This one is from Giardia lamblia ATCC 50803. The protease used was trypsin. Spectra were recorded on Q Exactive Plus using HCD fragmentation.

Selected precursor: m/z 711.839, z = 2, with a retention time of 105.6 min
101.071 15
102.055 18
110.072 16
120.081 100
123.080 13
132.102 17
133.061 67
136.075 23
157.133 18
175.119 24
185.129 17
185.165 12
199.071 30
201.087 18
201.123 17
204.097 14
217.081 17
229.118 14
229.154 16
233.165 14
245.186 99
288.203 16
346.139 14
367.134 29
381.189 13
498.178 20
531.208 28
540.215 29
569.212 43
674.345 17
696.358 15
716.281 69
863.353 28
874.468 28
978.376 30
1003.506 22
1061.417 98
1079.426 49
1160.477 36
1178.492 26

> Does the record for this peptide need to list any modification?
Negative.

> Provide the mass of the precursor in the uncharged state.
1421.663 Da, which is the difference m/z − 1.00728 multiplied by 2.

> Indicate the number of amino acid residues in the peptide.
The peptide has 12 residues.

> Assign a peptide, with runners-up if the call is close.
NDHMAFFDTVIL
Probability correct: 99%

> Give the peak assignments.
H immonium (110.072), F immonium (120.081), y1 (132.102), internal DT-18 (199.071), internal TV (201.123), internal DT (217.081), y2 (245.186), b3 (367.134), b4 (498.178), b9-18(2+) (531.208), b9(2+) (540.215), b5 (569.212), b6 (716.281), b7 (863.353), b8 (978.376), b9-18 (1061.417), b9 (1079.426), b10-18 (1160.477), b10 (1178.492)